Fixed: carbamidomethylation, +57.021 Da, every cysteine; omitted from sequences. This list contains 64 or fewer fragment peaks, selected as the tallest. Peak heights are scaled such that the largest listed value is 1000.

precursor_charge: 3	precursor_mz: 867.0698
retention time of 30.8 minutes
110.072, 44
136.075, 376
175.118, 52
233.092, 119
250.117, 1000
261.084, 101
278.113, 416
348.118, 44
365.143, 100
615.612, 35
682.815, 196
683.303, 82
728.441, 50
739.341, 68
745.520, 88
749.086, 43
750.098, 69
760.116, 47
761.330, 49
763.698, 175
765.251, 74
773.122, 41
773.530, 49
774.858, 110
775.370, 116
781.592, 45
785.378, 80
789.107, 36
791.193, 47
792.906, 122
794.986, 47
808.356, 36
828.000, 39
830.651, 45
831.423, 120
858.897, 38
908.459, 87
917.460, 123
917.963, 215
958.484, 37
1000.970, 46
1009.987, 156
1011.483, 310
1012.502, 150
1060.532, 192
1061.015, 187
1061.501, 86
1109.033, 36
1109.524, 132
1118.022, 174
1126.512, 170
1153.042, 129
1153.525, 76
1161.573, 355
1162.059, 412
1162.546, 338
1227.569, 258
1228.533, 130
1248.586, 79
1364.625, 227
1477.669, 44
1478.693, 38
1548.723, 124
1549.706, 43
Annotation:
110.072,imm H
136.075,imm Y
175.118,y1
250.117,a2
261.084,b2-NH3
278.113,b2
348.118,b3-NH3
365.143,b3
682.815,y13(2+)
739.341,y14(2+)
831.423,y16(2+)
908.459,y18-H2O(2+)
917.460,y18(2+)
917.963,y18(2+)+i
1009.987,y20(2+)
1011.483,y10
1060.532,y21(2+)
1109.033,y22-H2O(2+)
1109.524,y22-NH3(2+)
1118.022,y22(2+)
1126.512,y11
1153.042,y23-NH3(2+)
1153.525,b23-H2O(2+)
1161.573,y23(2+)
1162.546,b23(2+)
1227.569,y12
1364.625,y13
1548.723,y15
ID: NYSDTGQTAIAIHTN[+0.9840]GGSSYNLGTR
Probability: 99%
PTMs: deamidation on N15
Elemental formula: C108H167N33O42
Source protein: Extracellular metalloprotease (mpr, P39790)
Location: 274-298
Taxon: Bacillus subtilis
Neutral mass: 2598.188 Da
Order taken from the database: N1-Y2, G6-Q7, T8-A9, G16-G23

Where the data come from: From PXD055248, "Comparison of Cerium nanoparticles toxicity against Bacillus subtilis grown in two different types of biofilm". Organism of origin: Bacillus subtilis. The study compares the proteome of Bacillus subtilis grown in two biofilm modes, pellicle biofilm and swarming, and the bacterial response to cerium oxide and SiO2 nanoparticles at high and low concentrations in each mode. Shotgun proteomics was used to find differences linked to growth mode, such as sporulation, and to nanoparticle exposure, such as iron homeostasis. Protease: trypsin. Mass spectrometer: Q Exactive.